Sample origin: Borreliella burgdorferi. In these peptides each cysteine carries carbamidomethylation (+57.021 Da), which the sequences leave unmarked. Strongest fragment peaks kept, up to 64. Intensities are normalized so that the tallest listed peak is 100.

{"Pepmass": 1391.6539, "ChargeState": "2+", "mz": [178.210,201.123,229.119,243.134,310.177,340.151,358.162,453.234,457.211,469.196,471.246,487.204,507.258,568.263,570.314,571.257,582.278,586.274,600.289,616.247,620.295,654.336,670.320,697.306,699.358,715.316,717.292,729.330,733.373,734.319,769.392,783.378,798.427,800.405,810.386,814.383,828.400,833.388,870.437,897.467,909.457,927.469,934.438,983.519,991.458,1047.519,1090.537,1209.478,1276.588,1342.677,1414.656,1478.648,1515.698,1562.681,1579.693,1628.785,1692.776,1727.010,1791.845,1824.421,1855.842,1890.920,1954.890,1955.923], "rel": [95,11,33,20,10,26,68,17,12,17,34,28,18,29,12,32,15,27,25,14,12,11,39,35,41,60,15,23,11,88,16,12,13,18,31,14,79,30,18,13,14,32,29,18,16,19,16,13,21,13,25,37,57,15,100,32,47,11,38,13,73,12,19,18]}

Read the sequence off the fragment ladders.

The precursor m/z of 1391.6539 at charge 2+ translates to a neutral mass of 2781.293 Da.

The y series is read from the C-terminus and starts from water plus a proton (19.018):
y2 310.177: +291.159 = possibly K + Y
y3 457.211: +147.034 = M(+15.99)
y4 571.257: +114.046 = N
y5 734.319: +163.062 = Y
y6 833.388: +99.069 = V
y7 934.438: +101.050 = T
y8 1047.519: +113.081 = L/I
y10 1276.588: +229.069 = possibly D + N
y12 1478.648: +202.060 = possibly A + M, or D + S
y13 1579.693: +101.045 = T
y14 1692.776: +113.083 = L/I
y15 1855.842: +163.066 = Y
What is left from the last y ion to MH+: 926.46 = a gap (residues unknown)

b ions: N-terminus first, starting mass one proton (1.007):
b2 229.119: +228.112 = possibly D + L/I, or E + V, or M + P
b3 358.162: +129.043 = E
b4 471.246: +113.084 = L/I
b5 586.274: +115.028 = D
b6 715.316: +129.042 = E
b7 828.400: +113.084 = L/I
b8 927.469: +99.069 = V
b9 1090.537: +163.068 = Y

These singly charged ions give only part of the sequence: <228.112>ELDELVYLT<202.060><229.069>LTVYNM[+15.9949]<291.159>. Read L as L or I.

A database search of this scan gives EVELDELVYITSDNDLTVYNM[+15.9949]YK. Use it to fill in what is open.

- EV: calculated 228.111, observed 228.112
- SD: calculated 202.059, observed 202.060
- ND: calculated 229.070, observed 229.069
- YK: calculated 291.158, observed 291.159
Its calculated mass is 2781.294 Da, and the precursor gives 2781.293.

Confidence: very high, 99%
Ions assigned: 1579.693: y13+, 734.319: y5+, 828.400: b7+, 1855.842: y15+, 358.162: b3+, 715.316: b6+, 1515.698: y13-CH4SO+, 1692.776: y14+, 670.320: y5-CH4SO+, 1791.845: y15-CH4SO+, 1478.648: y12+, 697.306: b6-H2O+, 471.246: b4+, 229.119: b2+, 571.257: y4+, 927.469: b8+, 1628.785: y14-CH4SO+, 810.386: b7-H2O+, 833.388: y6+, 934.438: y7+, 568.263: b5-H2O+, 487.204: internal ELDE, 586.274: b5+, 340.151: b3-H2O+, 1414.656: y12-CH4SO+, 1276.588: y10+, 243.134: internal EL, 1047.519: y8+, 507.258: y4-CH4SO+, 870.437: y7-CH4SO+, 983.519: y8-CH4SO+, 800.405: a7+, 453.234: b4-H2O+, 769.392: y6-CH4SO+, 1090.537: b9+, 1562.681: y13-NH3+, 717.292: y5-NH3+, 909.457: b8-H2O+, 457.211: y3+, 1890.920: y16-CH4SO+, 201.123: a2+, 310.177: y2+